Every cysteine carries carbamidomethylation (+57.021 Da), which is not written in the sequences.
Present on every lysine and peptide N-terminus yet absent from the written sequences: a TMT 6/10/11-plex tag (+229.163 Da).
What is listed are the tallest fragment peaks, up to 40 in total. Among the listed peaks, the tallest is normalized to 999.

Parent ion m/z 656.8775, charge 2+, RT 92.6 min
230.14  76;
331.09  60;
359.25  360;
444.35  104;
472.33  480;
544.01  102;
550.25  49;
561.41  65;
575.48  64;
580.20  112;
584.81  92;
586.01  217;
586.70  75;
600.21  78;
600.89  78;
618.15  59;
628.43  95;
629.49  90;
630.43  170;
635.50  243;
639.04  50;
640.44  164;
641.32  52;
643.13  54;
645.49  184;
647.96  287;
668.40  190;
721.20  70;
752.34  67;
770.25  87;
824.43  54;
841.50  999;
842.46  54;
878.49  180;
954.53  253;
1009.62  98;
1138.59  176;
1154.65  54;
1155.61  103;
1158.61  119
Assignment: EIPVPLMER (prob. 99%)
Modified residues: only the fixed ones; Mass error: -1.4 ppm; Matched intensity: 63%; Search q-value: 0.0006; Organism: Homo sapiens; Order not fixed by the main ion series: P3-V4, P5-L6
Interpreted peaks: y5 at 645.49, y7 at 841.50, y8 at 954.53, b1 at 359.25, b2 at 472.33, b4 at 668.40, b6 at 878.49, b7 at 1009.62, b8 at 1138.59, y5-17 at 628.43, y7-17 at 824.43, a1 at 331.09, a2 at 444.35, a4 at 640.44, precursor-18^2 at 647.96, y7 13C at 842.46

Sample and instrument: The biological source of the sample is Homo sapiens. Sample conditions: fraction: 2. The peptides come from proteins digested with trypsin. Instrument = Orbitrap Fusion Lumos; fragmentation = CID. Fragment masses are of low resolution, good to about 0.5 m/z.